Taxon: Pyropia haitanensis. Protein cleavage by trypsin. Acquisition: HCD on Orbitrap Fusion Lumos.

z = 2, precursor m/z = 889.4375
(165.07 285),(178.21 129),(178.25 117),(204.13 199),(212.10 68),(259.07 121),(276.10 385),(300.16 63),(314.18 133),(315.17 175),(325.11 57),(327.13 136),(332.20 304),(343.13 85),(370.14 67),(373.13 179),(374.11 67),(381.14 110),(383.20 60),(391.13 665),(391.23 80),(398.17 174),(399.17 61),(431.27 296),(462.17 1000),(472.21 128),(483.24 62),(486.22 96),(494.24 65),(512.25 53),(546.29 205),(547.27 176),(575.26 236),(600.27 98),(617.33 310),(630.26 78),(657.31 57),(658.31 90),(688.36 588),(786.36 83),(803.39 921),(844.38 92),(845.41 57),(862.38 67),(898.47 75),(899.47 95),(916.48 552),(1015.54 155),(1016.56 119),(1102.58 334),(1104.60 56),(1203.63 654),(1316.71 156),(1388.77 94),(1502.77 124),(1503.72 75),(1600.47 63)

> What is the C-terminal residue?
K, that is, lysine.

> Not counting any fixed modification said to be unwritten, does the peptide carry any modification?
Yes, the peptide is modified: oxidation on M1 and deamidation on N10.

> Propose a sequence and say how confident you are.
1. M[Oxidation]QDAITSVIN[Deamidated]AADVQGK, 99%

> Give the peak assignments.
* 462.17 = b4
* 803.39 = y8
* 391.13 = b3
* 1203.63 = y12
* 688.36 = y7
* 916.48 = y9
* 276.10 = b2
* 1102.58 = y11
* 617.33 = y6
* 332.20 = y3
* 431.27 = y4
* 575.26 = b5
* 546.29 = y5
* 204.13 = y2
* 315.17 = y3-NH3
* 398.17 = b4-CH4SO
* 1316.71 = y13
* 1015.54 = y10
* 327.13 = b3-CH4SO
* 314.18 = y3-H2O
* 1502.77 = y15
* 259.07 = b2-NH3
* 844.38 = b8-H2O
* 786.36 = y8-NH3
* 898.47 = y9-H2O
* 212.10 = b2-CH4SO
* 374.11 = b3-NH3
* 300.16 = internal DAI